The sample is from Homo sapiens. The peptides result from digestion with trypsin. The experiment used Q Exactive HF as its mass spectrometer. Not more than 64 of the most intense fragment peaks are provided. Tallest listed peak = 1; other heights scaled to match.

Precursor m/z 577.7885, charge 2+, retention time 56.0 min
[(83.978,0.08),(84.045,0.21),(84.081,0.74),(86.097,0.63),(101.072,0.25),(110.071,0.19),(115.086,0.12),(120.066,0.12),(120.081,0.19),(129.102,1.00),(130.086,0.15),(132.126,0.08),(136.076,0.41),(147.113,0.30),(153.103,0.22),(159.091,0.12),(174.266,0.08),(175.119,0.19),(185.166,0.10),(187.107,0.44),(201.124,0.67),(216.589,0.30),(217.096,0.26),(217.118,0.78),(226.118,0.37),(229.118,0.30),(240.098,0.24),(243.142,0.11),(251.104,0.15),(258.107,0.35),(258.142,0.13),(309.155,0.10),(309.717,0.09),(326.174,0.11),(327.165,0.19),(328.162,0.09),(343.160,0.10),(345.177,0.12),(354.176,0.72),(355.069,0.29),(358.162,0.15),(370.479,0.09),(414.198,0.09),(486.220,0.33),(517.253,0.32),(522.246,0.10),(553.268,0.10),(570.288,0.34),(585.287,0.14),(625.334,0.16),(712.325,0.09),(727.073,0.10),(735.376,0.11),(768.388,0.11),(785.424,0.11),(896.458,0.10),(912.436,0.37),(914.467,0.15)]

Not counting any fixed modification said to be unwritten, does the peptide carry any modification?
Negative.

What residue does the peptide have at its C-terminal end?
T, that is, threonine.

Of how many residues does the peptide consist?
It contains 10 residues.

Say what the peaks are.
120.07 = y1 +T, 217.12 = y2 +P, 345.18 = y3 +Q, 570.29 = y5 +PQ, 229.12 = b2 +DI, 358.16 = b3 +E, 486.22 = b4 +Q, 585.29 = b5 +V, 327.17 = y3-H2O, 553.27 = y5-NH3, 201.12 = a2, 354.18 = int. PQQ, 84.05 = immonium E-H2O, 86.10 = immonium L/I, 101.07 = immonium Q

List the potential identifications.
DIEQVPQQPT
Assignment confidence: almost certain